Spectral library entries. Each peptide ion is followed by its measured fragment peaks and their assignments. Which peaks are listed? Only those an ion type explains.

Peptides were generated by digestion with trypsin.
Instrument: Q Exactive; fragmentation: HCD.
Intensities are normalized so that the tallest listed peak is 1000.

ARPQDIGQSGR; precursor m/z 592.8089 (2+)
<pre>
86.097 → 790 Imm-L/I
101.071 → 140 Imm-Q
112.087 → 124 Imm-R-NH3
158.092 → 136 y1-NH3
175.118 → 340 y1
188.102 → 115 int(QS-CO)
198.087 → 164 int(QS-H2O)
211.118 → 905 b2-NH3
216.097 → 670 int(QS)
228.144 → 620 b2
302.145 → 101 y3-NH3
479.239 → 781 y9++
568.281 → 885 b5
583.806 → 284 precursor-H2O++
584.298 → 338 precursor-NH3++
617.333 → 979 y6
681.362 → 88 b6
732.360 → 142 y7
866.450 → 123 b8
957.469 → 1000 y9
1010.489 → 85 b10
</pre>
Est. probability: 99%

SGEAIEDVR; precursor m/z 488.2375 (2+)
<pre>
72.081 → 387 Imm-V
84.045 → 116 Imm-E-H2O
86.097 → 1000 Imm-L/I
102.055 → 240 Imm-E
117.066 → 90 a2
145.060 → 205 b2
175.118 → 462 y1
258.107 → 98 int(GEA)
274.101 → 147 b3
274.186 → 338 y2
314.169 → 64 int(EAI)
345.139 → 82 b4
518.253 → 176 y4
631.337 → 192 y5
702.374 → 242 y6
</pre>
Est. probability: 99%

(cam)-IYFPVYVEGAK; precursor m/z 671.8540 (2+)
<pre>
102.055 → 44 Imm-E
120.080 → 120 Imm-F
129.102 → 60 y1-H2O
136.075 → 124 Imm-Y
143.117 → 1000 a1
147.112 → 52 y1
169.133 → 181 int(PV-CO)
171.112 → 35 b1
197.128 → 119 int(PV)
200.139 → 63 y2-H2O
201.123 → 67 y2-NH3
229.117 → 55 int(VE)
275.170 → 53 y3
306.180 → 869 a2
334.174 → 421 b2
360.190 → 59 int(PVY)
404.212 → 78 y4
431.735 → 68 y8++
459.256 → 38 int(PVYV)
481.244 → 59 b3
503.280 → 68 y5
588.302 → 50 int(PVYVE)
666.342 → 93 y6
747.397 → 43 y7-H2O
765.407 → 38 y7
862.458 → 648 y8
1009.530 → 457 y9
1172.595 → 122 y10
</pre>
Est. probability: 85%

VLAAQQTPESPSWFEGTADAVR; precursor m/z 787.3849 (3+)
<pre>
175.118 → 217 y1
185.164 → 112 a2
212.102 → 129 int(QT-H2O)
213.159 → 145 b2
230.112 → 201 int(QT)
257.123 → 84 int(QQ)
272.123 → 163 int(SPS)
284.195 → 115 b3
345.223 → 180 y3
460.250 → 156 y4
531.288 → 197 y5
632.334 → 170 y6
689.354 → 1000 y7
712.397 → 274 b7
800.388 → 438 y8-H2O
815.875 → 89 y15-H2O++
818.396 → 770 y8
824.880 → 101 y15++
965.464 → 662 y9
1151.539 → 169 y10
1191.595 → 188 b12-H2O
1209.604 → 140 b12
</pre>
Est. probability: 99%

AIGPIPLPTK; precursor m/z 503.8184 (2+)
<pre>
70.066 → 364 Imm-P
84.081 → 68 Imm-K-NH3
86.097 → 1000 Imm-L/I
127.086 → 85 int(GP-CO)
129.102 → 157 y1-H2O
130.086 → 65 y1-NH3
143.118 → 47 int(IG-CO)
147.112 → 108 y1
155.081 → 233 int(GP)
157.133 → 812 a2
171.112 → 51 int(IG)
183.148 → 90 int(PI-CO)
185.128 → 252 b2
211.143 → 72 int(PI)
242.148 → 74 b3
268.164 → 83 int(IGP)
327.201 → 42 y3-H2O
345.212 → 302 y3
383.245 → 40 y7++
555.347 → 582 y5
668.433 → 63 y6
765.478 → 42 y7
822.503 → 386 y8
</pre>
Est. probability: 99%